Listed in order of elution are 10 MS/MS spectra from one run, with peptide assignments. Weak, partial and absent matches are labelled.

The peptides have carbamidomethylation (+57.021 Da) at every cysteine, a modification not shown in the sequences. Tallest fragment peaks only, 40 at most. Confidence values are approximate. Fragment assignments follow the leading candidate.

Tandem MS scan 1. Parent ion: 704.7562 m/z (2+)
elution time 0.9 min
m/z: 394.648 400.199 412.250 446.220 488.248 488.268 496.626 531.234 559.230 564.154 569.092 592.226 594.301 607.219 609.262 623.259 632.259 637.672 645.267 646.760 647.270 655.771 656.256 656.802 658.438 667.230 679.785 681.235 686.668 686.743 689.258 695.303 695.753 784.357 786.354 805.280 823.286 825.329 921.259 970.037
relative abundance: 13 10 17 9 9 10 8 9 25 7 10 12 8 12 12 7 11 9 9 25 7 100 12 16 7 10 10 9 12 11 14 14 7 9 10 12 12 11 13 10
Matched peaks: y4 at 488.248, precursor-H3PO4++ at 655.771, b6 at 667.230, precursor-H2O++ at 695.753, b8-H3PO4 at 823.286, b8 at 921.259
Putative IDs:
1) GHPHS[Phospho]ASS[Phospho]PSER: 0.45
2) GHPHSAS[Phospho]S[Phospho]PSER: 0.10
3) GHPHS[Phospho]AS[Phospho]SPSER: 0.05
The site of the modification is ambiguous.

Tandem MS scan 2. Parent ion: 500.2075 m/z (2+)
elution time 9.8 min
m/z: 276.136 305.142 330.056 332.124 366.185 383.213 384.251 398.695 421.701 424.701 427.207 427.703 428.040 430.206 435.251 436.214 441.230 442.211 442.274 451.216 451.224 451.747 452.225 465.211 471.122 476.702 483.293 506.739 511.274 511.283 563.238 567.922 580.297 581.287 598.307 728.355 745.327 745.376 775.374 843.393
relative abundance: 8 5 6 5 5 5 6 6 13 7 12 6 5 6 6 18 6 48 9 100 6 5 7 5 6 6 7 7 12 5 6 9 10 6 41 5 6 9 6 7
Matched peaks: y3-NH3 at 366.185, y3 at 383.213, precursor-H3PO4++ at 451.216, b4-H2O at 471.122, y4 at 511.274, y5-H2O at 580.297, y5-NH3 at 581.287, y5 at 598.307, y6-NH3 at 728.355, y6 at 745.376
Putative IDs:
1) S[Phospho]SFSQHAR: 0.60
2) SS[Phospho]FSQHAR: 0.35
The site of the modification is ambiguous.

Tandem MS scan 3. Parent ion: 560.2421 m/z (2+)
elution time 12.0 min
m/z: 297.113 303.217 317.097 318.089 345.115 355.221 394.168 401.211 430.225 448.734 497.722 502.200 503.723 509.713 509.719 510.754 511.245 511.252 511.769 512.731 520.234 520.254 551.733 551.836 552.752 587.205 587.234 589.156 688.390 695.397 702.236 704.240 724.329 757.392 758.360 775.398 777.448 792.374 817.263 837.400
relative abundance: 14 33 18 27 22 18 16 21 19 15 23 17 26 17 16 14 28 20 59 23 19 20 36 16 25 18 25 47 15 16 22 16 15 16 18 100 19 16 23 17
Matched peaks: y2 at 303.217, y3-NH3 at 401.211, y7++ at 509.713, precursor-H3PO4++ at 511.252, precursor-NH3++ at 551.733, b4 at 589.156, b5 at 702.236, y6-H2O at 757.392, y6-NH3 at 758.360, y6 at 775.398, b6 at 817.263
Putative IDs:
1) TY[Phospho]EDIDKR: 0.90
Elemental formula: C44H71N12O20P; Theoretical neutral mass: 1118.4645 Da; Backbone bonds with an ion: 5 of 7

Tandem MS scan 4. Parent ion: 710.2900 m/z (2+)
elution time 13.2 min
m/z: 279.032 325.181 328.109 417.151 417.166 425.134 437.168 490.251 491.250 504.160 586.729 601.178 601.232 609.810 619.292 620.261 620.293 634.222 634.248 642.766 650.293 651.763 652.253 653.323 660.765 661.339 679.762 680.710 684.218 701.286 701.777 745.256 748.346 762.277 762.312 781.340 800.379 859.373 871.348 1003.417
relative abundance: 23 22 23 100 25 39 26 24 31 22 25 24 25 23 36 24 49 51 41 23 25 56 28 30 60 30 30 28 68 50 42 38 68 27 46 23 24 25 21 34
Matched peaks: b3 at 417.151, y6-NH3++ at 437.168, y4 at 634.222, precursor-H2O++ at 701.286, precursor-NH3++ at 701.777, y5-NH3 at 745.256, y5 at 762.277, y7 at 1003.417
Putative IDs:
1) CQQLQQEY[Phospho]SR: 0.65
2) CQQLQQEYS[Phospho]R: 0.25
The site of the modification is ambiguous.

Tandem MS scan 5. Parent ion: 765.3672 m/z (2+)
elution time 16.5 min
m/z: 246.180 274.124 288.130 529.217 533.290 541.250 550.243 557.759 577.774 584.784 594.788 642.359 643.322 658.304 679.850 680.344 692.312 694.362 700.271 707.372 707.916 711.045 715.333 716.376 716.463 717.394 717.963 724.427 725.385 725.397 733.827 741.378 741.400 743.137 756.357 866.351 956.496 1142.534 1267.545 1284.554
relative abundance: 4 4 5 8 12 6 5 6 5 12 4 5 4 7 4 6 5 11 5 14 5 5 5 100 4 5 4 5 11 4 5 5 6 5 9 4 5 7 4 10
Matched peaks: y2 at 246.180, y5 at 533.290, b6-H3PO4 at 642.359, b12-H3PO4++ at 643.322, y11++ at 658.304, b12++ at 692.312, precursor-H3PO4++ at 716.376, precursor-H2O++ at 756.357, b11-NH3 at 1267.545, b11 at 1284.554
Putative IDs:
1) TLTRTS[Phospho]QETADVK: 0.55
2) TLTRT[Phospho]SQETADVK: 0.15
3) TLT[Phospho]RTSQETADVK: 0.15
4) T[Phospho]LTRTSQETADVK: 0.05
The site of the modification is ambiguous.

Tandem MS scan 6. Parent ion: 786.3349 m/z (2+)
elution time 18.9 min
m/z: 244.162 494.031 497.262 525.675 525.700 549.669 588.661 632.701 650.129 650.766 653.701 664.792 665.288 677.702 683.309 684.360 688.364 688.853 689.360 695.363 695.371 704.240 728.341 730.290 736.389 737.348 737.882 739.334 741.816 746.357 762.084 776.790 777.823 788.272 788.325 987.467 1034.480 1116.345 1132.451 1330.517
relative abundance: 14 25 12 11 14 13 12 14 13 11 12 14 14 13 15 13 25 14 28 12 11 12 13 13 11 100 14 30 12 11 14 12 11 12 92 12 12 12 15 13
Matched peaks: y2 at 244.162, b9-H2O++ at 549.669, precursor-H3PO4++ at 737.348, precursor-NH3++ at 777.823, b9 at 1116.345
Putative IDs:
1) HRNSS[Phospho]S[Phospho]ESAIVPK: 0.15
2) HRNS[Phospho]S[Phospho]SESAIVPK: 0.10
3) HRNS[Phospho]SS[Phospho]ESAIVPK: 0.10
4) HRNSSS[Phospho]ES[Phospho]AIVPK: 0.10
The site of the modification is ambiguous.

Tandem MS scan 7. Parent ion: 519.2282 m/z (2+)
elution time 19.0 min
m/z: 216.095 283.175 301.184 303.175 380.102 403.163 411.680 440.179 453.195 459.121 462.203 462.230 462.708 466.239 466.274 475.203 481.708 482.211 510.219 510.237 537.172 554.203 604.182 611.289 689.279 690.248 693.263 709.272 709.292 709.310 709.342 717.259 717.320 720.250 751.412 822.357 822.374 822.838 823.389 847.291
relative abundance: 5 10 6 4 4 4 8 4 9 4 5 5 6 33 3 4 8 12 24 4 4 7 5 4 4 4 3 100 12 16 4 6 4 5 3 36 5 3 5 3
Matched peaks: b3 at 216.095, y2 at 303.175, y5-NH3++ at 403.163, y5++ at 411.680, y6-H2O++ at 453.195, y6++ at 462.203, y3 at 466.239, y7-H2O++ at 481.708, y7-NH3++ at 482.211, precursor-H2O++ at 510.219, b5-H2O at 554.203, y4 at 709.272, b6-H2O at 717.259, y5 at 822.357
Putative IDs:
1) GGTLY[Phospho]YQR: 0.99
Elemental formula: C43H65N12O16P; Theoretical neutral mass: 1036.4379 Da; Backbone bonds with an ion: 5 of 7

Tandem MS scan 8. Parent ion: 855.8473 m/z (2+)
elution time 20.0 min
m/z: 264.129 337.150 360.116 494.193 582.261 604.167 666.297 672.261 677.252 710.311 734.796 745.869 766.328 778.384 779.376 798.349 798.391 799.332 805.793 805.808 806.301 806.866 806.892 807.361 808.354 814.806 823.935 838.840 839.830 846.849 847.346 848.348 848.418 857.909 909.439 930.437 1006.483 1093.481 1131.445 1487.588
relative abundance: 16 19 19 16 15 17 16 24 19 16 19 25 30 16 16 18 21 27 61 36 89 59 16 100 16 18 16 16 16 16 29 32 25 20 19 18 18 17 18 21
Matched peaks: y13-H3PO4++ at 666.297, y14-H2O++ at 734.796, y7 at 778.384, precursor-H3PO4++ at 806.866, precursor-H3PO4++ isotope at 807.361, precursor-H2O++ at 846.849, precursor-NH3++ at 847.346, y10 at 1131.445
Putative IDs:
1) HSGPNSADS[Phospho]ANDGFVR: 0.45
2) HSGPNS[Phospho]ADSANDGFVR: 0.10
The site of the modification is ambiguous.

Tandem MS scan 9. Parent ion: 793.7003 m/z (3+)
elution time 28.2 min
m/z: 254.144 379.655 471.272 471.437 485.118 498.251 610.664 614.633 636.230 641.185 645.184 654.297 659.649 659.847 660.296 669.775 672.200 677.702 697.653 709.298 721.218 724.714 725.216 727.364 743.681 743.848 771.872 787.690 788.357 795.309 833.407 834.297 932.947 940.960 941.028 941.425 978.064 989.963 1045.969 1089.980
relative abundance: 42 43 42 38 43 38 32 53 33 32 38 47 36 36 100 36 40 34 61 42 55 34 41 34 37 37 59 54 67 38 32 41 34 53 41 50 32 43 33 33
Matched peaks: b3-H2O at 254.144, b5 at 498.251, y16++ at 771.872, precursor-H2O+++ at 787.690, y8 at 833.407, y20-H3PO4++ at 940.960, y19++ at 941.425, y20++ at 989.963, y21-NH3++ at 1045.969, y22++ at 1089.980
Putative IDs:
1) SLAEPATS[Phospho]PGGNAEALATEGGDKR: 0.55

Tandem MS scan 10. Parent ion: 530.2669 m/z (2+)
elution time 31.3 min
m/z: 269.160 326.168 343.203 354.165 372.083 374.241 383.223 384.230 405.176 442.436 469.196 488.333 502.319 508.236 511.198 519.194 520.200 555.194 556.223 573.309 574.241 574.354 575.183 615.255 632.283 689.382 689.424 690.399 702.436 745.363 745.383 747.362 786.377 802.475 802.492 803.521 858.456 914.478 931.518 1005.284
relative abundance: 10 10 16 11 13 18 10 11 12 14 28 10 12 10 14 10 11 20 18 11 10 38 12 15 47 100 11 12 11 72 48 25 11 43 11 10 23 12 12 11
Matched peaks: y3 at 519.194, y4-NH3 at 615.255, y4 at 632.283, y5 at 745.363, y6 at 858.456
Putative IDs:
1) NSIILTY[Phospho]R: 0.99
Elemental formula: C44H75N12O16P; Theoretical neutral mass: 1058.5162 Da; Backbone bonds with an ion: 4 of 7

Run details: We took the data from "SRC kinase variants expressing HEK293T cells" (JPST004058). Source organism: Homo sapiens. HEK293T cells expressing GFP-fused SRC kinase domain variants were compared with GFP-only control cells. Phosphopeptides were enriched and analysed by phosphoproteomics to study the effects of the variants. The proteins underwent trypsin digestion.